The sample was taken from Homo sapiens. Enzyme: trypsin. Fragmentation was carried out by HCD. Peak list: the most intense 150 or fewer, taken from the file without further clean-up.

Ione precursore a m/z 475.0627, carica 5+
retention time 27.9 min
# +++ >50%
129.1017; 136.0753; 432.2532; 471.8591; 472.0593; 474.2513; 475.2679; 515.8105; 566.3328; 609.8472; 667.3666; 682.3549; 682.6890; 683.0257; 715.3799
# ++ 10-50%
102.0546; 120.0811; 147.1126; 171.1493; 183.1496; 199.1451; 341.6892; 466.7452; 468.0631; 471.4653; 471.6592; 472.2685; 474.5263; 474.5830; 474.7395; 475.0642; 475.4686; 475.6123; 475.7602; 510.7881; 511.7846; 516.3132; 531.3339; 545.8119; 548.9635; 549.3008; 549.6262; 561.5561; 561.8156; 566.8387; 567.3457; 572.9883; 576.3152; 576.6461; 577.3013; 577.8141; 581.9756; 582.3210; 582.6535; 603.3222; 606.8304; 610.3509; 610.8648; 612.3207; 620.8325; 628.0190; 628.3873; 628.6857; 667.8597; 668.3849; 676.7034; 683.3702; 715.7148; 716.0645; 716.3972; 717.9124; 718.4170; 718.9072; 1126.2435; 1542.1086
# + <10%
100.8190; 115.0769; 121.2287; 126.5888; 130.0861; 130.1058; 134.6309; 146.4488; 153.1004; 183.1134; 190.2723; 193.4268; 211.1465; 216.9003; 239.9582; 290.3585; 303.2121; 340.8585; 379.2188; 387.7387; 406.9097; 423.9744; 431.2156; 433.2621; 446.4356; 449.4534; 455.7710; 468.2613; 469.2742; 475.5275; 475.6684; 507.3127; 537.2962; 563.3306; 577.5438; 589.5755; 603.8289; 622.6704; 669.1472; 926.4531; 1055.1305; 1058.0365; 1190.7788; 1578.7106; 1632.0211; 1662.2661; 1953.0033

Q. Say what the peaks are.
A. 147.1126 [y1]; 303.2121 [y2]; 432.2532 [y3]; 531.3339 [y4]; 628.3873 [y5]; 515.8105 [y8++]; 566.3328 [y9++]; 609.8472 [y10++]; 406.9097 [y10+++]; 667.3666 [y11++]; 682.3549 [y16+++]; 715.3799 [y17+++]; 387.7387 [b6++]; 469.2742 [b7++]; 577.3013 [b9++]; 548.9635 [b13+++]; 581.9756 [b14+++]; 129.1017 [y1-H2O]; 130.0861 [y1-NH3]; 211.1465 [b2-NH3]; 379.2188 [b6-NH3++]; 510.7881 [b8-H2O++]; 471.4653 [precursor-H2O^5]; 471.6592 [precursor-NH3^5]; 475.0642 [precursor^5]; 171.1493 [int VV-CO]; 199.1451 [int VV]; 102.0546 [imm E]; 120.0811 [imm F]; 136.0753 [imm Y]; 130.1058 [y1-H2O isotope]; 471.8591 [precursor-NH3^5 isotope]; 472.0593 [precursor-NH3^5 2nd isotope]; 475.2679 [precursor^5 isotope]; 475.4686 [precursor^5 2nd isotope]; 475.6684 [precursor^5 3rd isotope]; 516.3132 [y8++ isotope]; 549.3008 [b13+++ isotope]; 566.8387 [y9++ isotope]; 567.3457 [y9++ 2nd isotope]; 610.3509 [y10++ isotope]; 682.6890 [y16+++ isotope]; 683.0257 [y16+++ 2nd isotope]; 715.7148 [y17+++ isotope]

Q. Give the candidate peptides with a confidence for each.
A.
* KVVYRQYTDSTFRVPVERK (0.99)

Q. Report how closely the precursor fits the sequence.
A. Calculation gives m/z 475.0634, hence an error of -1.6 ppm.